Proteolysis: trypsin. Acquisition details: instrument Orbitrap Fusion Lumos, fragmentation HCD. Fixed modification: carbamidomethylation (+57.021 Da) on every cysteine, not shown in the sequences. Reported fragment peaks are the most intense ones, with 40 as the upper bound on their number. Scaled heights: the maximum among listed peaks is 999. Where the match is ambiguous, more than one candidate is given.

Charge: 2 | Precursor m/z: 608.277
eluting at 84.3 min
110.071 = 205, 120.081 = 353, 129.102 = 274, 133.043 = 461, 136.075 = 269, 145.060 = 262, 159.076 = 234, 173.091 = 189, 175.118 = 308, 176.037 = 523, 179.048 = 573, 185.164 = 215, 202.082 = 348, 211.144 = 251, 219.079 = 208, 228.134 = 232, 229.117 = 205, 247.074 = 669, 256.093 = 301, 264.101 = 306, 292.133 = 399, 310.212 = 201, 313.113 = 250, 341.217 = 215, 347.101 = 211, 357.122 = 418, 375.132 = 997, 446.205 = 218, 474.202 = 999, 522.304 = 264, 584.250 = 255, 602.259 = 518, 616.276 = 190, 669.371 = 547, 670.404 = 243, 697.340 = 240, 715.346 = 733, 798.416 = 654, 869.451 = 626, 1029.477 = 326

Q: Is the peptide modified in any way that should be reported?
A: No, nothing to report.

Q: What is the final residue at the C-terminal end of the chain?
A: Arginine, R.

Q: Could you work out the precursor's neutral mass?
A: 1214.539 Da, the result of (m/z minus 1.00728) times 2.

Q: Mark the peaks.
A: 798.416 y(6), 869.451 y(7), 669.371 y(5), 133.043 imm(C(cam)), 120.081 imm(F), 1029.477 y(8), 175.118 y(1), 522.304 y(4), 159.076 a(2), 347.101 b(3)

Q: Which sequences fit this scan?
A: DACAEFSFLR
Estimated confidence: confident, 99%